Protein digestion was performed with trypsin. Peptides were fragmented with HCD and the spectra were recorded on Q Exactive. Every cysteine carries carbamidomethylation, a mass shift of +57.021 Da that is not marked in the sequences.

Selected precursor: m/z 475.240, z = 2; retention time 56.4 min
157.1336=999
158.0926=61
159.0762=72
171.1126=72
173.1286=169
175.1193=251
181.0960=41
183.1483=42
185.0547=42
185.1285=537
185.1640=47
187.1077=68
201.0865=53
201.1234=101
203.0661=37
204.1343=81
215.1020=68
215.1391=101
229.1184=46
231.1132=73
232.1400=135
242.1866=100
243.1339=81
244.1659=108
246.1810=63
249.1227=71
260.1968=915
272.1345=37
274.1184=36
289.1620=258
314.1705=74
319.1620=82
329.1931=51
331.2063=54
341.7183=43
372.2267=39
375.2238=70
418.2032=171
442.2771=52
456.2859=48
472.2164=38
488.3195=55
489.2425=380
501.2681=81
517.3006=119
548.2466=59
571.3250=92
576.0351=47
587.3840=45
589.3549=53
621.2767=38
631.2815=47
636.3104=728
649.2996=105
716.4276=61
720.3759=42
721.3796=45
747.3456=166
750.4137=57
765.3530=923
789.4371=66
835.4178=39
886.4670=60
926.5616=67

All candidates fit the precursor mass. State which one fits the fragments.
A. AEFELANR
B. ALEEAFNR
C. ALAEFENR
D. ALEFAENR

D fits best. b and y ions matched to peaks: 3 for A, 6 for B, 5 for C and 8 for D.

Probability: 99%
Explained peaks:
- a2+, 157.1336
- y1-NH3+, 158.0926
- y1+, 175.1193
- b2+, 185.1285
- internal AE, 201.0865
- internal LE-CO, 215.1391
- internal LE, 243.1339
- y2-NH3+, 272.1345
- y2+, 289.1620
- b3+, 314.1705
- y3+, 418.2032
- y4-NH3+, 472.2164
- y4+, 489.2425
- y5+, 636.3104
- y6-H2O+, 747.3456
- y6+, 765.3530